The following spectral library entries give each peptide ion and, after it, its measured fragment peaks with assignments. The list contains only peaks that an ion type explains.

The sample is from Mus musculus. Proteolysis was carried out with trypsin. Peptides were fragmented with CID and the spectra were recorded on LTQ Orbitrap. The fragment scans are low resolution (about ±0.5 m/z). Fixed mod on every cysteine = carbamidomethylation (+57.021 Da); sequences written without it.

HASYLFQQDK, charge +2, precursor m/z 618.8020
209.14 7 b2
459.37 3 b4
501.40 3 y4-NH3
610.07 100 precursor-H2O++
665.48 11 y5
719.38 4 b6
778.59 5 y6
847.59 3 b7
941.60 6 y7
1028.59 26 y8
1029.68 9 y8 isotope
1099.63 10 y9
Confidence: confident, 99%